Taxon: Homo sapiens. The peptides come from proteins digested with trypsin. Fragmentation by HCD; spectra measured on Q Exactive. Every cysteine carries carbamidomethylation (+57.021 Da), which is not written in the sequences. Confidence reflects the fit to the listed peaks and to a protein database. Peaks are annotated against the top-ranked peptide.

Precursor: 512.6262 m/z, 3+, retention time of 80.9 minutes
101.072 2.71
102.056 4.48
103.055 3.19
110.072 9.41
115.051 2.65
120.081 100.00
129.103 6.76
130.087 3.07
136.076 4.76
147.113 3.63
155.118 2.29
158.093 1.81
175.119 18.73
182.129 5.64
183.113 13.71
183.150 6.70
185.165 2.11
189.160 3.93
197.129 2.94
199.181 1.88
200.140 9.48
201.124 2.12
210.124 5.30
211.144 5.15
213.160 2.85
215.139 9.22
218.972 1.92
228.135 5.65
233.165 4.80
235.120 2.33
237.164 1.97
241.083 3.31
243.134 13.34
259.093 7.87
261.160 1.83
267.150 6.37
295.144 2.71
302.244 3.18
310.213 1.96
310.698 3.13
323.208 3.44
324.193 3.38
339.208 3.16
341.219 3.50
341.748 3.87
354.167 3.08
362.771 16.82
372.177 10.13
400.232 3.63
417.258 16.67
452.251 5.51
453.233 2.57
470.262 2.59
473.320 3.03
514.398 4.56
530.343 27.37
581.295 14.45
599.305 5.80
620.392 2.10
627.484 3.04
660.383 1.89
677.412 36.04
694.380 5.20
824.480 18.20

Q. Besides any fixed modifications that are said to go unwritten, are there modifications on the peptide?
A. Yes. On the peptide: a diglycine remnant of ubiquitin on K10.

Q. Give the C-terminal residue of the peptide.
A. R, arginine.

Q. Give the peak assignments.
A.
a1: 101.072
imm. E: 102.056
imm. F: 120.081
y1-NH3: 158.093
y1: 175.119
internal VL-CO: 185.165
a2: 200.140
b2-H2O: 210.124
internal VL: 213.160
internal LE-CO: 215.139
b2: 228.135
internal IF-CO: 233.165
internal EE-H2O: 241.083
internal LE: 243.134
internal EE: 259.093
internal IF: 261.160
internal FF-CO: 267.150
internal FF: 295.144
b3-H2O: 323.208
b3-NH3: 324.193
y4²⁺: 339.208
b3: 341.219
internal LEE-H2O: 354.167
internal LEE: 372.177
y2-NH3: 400.232
y2: 417.258
b4-H2O: 452.251
b4-NH3: 453.233
b4: 470.262
y3: 530.343
b5-H2O: 581.295
b5: 599.305
y4-NH3: 660.383
y4: 677.412
b6-H2O: 694.380
y5: 824.480

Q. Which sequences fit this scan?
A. QVLEEIFFLK(gg)R, 99%

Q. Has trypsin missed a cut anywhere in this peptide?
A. None were missed.

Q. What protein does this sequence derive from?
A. Serine/threonine-protein kinase SMG1 (SMG1, Q96Q15), residues 3015 to 3025.

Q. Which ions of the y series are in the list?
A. y1, y2, y3, y4 and y5.